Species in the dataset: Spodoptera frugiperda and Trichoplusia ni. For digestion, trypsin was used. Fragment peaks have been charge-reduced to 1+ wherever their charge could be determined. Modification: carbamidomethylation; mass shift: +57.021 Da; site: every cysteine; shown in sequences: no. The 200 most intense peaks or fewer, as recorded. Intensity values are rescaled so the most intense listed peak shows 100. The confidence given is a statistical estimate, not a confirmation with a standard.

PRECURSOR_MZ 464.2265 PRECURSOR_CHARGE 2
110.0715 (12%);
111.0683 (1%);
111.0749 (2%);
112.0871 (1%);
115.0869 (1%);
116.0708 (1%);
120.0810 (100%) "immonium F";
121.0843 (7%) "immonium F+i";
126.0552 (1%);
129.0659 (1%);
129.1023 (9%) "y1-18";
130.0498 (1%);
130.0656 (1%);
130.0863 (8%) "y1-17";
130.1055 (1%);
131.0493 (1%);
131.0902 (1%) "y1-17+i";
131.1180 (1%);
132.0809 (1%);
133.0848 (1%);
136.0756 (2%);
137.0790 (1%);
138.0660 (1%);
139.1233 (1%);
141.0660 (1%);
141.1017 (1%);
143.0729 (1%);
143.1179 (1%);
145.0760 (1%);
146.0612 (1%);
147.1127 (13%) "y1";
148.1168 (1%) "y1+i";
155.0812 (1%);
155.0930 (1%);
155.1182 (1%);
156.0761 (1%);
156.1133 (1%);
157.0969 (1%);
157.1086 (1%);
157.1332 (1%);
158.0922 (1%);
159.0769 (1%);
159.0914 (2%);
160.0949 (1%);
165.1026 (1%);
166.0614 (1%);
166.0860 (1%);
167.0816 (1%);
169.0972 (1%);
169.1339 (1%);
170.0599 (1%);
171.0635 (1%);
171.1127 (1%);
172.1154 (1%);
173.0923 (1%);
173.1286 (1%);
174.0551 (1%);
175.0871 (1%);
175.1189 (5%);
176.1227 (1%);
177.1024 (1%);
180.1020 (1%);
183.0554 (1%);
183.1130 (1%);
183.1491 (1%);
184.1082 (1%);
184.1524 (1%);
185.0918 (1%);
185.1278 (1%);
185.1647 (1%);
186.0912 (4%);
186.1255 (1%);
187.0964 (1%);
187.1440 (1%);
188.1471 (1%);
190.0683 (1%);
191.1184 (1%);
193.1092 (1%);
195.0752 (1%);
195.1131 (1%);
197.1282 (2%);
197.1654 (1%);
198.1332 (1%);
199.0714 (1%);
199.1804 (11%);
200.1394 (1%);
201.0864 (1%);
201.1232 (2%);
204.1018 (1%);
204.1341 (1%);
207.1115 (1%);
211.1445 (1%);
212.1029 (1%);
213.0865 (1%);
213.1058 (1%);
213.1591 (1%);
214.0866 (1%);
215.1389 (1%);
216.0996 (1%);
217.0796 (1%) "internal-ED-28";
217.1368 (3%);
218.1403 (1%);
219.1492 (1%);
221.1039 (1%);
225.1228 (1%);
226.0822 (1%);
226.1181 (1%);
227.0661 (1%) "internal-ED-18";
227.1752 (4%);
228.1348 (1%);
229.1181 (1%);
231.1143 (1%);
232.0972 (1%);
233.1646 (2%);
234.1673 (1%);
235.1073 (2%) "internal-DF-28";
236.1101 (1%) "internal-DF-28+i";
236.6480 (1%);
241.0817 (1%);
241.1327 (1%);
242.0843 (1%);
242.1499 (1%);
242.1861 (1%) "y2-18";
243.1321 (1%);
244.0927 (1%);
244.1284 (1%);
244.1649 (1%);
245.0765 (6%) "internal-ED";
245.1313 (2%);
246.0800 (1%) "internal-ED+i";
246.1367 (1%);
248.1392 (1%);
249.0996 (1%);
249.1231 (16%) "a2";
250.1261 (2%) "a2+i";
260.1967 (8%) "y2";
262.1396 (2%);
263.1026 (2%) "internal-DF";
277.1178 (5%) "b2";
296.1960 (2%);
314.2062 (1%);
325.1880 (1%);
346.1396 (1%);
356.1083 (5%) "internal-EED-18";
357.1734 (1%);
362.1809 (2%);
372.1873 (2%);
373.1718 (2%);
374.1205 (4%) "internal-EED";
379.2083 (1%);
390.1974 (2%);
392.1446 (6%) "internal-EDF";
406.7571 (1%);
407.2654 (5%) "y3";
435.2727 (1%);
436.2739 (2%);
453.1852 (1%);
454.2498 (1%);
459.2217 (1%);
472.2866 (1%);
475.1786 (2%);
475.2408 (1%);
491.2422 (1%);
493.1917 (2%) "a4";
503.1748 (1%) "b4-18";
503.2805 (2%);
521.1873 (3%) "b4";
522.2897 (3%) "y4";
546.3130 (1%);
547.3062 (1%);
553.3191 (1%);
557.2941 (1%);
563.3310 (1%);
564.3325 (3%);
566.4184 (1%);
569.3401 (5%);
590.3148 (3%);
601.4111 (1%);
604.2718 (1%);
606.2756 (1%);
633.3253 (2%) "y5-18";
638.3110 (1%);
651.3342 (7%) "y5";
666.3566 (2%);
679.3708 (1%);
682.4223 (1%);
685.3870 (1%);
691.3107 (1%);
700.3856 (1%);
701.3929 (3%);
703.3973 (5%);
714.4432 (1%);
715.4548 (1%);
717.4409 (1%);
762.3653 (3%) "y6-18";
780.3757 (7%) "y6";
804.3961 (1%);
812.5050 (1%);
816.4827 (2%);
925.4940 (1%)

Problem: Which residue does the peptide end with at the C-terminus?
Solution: That is lysine (K).

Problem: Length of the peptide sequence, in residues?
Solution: It contains 7 residues.

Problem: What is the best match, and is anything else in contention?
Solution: FEEDFIK (0.99)